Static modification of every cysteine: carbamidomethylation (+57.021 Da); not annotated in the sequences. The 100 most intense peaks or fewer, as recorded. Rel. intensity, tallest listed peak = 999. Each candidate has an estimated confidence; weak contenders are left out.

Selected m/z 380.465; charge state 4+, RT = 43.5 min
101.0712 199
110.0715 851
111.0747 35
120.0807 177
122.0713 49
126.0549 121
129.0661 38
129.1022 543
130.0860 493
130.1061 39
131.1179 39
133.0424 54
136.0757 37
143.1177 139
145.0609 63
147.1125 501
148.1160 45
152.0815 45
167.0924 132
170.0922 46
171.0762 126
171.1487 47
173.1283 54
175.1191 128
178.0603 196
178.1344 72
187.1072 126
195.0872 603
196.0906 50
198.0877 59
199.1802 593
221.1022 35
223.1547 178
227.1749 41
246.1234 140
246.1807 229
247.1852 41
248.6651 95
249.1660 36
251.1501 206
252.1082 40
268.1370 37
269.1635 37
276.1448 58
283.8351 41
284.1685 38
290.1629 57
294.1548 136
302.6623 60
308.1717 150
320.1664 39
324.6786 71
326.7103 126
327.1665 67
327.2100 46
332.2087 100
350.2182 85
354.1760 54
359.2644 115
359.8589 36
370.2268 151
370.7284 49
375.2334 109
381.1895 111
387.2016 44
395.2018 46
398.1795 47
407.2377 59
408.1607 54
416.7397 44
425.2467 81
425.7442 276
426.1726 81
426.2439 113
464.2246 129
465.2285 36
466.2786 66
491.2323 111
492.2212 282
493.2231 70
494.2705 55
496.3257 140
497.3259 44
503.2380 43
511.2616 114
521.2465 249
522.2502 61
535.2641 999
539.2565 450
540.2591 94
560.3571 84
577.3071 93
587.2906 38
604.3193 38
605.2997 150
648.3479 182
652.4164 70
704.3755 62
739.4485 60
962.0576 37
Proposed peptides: {"GHLSSGLQSGVHIVK": 0.99}
Theoretical neutral mass: 1517.8314 Da | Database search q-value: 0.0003 | Stretches of unproven order: G1-H2, S5-G6, L7-Q8, G10-V11
Ion assignments:
m/z 101.0712: imm Q
m/z 110.0715: imm H
m/z 111.0747: imm H M+1
m/z 129.1022: y1-H2O
m/z 130.0860: y1-NH3
m/z 130.1061: y1-H2O M+1
m/z 147.1125: y1
m/z 148.1160: y1 M+1
m/z 167.0924: a2
m/z 195.0872: b2
m/z 196.0906: b2 M+1
m/z 246.1807: y2
m/z 247.1852: y2 M+1
m/z 248.6651: y4^2
m/z 249.1660: y4^2 M+1
m/z 290.1629: b3-H2O
m/z 294.1548: internal GVH
m/z 308.1717: b3
m/z 326.7103: y6^2
m/z 327.2100: y6^2 M+1
m/z 350.2182: internal VHI
m/z 359.2644: y3
m/z 370.2268: y7^2
m/z 370.7284: y7^2 M+1
m/z 381.1895: internal SGVH
m/z 395.2018: b4
m/z 407.2377: internal GVHI
m/z 425.2467: y8-H2O^2
m/z 425.7442: y8-NH3^2
m/z 426.2439: y8-NH3^2 M+1
m/z 464.2246: b5-H2O
m/z 465.2285: b5-H2O M+1
m/z 496.3257: y4
m/z 497.3259: y4 M+1
m/z 511.2616: a6
m/z 521.2465: b6-H2O
m/z 522.2502: b6-H2O M+1
m/z 539.2565: b6
m/z 540.2591: b6 M+1
m/z 652.4164: y6
m/z 739.4485: y7

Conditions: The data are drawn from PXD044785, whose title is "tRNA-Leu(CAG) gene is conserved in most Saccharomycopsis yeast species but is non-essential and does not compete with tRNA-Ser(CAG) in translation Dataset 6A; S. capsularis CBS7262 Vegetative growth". Species sampled: Saccharomycopsis capsularis. The sample: strain: CBS7262; material: cells; time: vegetative growth, 3 days; medium: YPD agar. The proteins had been digested by trypsin. Mass spectrometer: Q Exactive. Fragmentation method: HCD.